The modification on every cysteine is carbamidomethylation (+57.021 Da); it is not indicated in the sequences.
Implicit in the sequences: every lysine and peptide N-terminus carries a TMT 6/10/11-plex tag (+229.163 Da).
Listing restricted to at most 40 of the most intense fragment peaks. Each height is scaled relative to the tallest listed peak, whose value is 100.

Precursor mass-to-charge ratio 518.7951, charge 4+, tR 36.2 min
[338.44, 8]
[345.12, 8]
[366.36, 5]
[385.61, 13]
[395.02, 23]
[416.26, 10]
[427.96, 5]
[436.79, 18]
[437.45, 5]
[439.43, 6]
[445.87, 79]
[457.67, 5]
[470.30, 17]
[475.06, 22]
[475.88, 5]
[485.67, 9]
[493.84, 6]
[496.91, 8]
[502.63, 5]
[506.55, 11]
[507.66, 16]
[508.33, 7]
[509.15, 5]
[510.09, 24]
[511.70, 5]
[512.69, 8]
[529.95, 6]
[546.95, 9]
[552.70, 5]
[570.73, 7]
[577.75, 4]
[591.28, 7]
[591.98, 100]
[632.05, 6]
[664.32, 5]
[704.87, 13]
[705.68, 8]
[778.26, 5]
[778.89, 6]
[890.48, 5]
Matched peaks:
345.12,y3
416.26,y4
664.32,y6
890.48,y8
445.87,y8(2+)
529.95,y10(2+)
475.06,y13(3+)
439.43,b6(2+)
507.66,b7(2+)
591.98,b9(2+)
395.02,b9(3+)
704.87,b11(2+)
470.30,b11(3+)
Top candidate: LVAHNLHPAPEFTAAVR
Reliability: 0.99
Lower-ranked matches: none found
Modified residues: only the fixed ones
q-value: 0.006
Protein's organism: Mus musculus
Neutral mass: 2071.151 Da
Residues the ladder does not order: L1-H4, N5-L6, P8-A9, P10-E11, F12-T13, A15-R17

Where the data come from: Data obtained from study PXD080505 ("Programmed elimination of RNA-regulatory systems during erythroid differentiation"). The study's record names Homo sapiens and Mus musculus. The proteins were cleaved with trypsin. Peptide fragmentation: CID. Fragment masses are of low resolution, good to about 0.5 m/z.